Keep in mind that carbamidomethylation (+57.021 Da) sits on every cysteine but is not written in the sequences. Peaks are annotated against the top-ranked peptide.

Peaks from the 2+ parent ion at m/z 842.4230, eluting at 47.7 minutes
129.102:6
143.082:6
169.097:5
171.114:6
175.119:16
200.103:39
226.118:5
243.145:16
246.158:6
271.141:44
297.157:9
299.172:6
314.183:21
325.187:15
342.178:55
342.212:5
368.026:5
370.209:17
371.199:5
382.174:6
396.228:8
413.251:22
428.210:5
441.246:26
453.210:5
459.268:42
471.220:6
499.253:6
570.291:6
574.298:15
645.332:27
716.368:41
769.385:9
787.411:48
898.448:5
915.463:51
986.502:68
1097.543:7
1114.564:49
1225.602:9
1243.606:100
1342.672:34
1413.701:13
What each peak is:
mz,ion
143.082,b2
171.114,int. AV
175.119,y1
200.103,b3
243.145,a4
246.158,y2
271.141,b4
299.172,int. GAAV
314.183,a5
342.178,b5
413.251,a6
441.246,b6
459.268,y5
570.291,b7
574.298,y6
645.332,y7
716.368,y8
769.385,b9
787.411,y9
898.448,y10-NH3
915.463,y10
986.502,y11
1097.543,y12-NH3
1114.564,y12
1243.606,y13
1342.672,y14
1413.701,y15
Suggested sequence: AAGAAVEQAQAAADAAAAR
Est. probability: 0.99
PTMs: none; Formula: C68H114N24O26; Theoretical neutral mass: 1682.8336 Da; Error: -1.3 ppm; Share of listed intensity explained: 87%; Order not shown by the fragments: none

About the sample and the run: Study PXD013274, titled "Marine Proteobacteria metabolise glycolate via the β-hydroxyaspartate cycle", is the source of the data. The sample was prepared from Paracoccus denitrificans PD1222. Experimental condition: strain: PD1222; material: cells; time: mid-exponential phase; extract: SDS lysate, tryptic peptides (SP3). Protease: trypsin. The instrument was Q Exactive.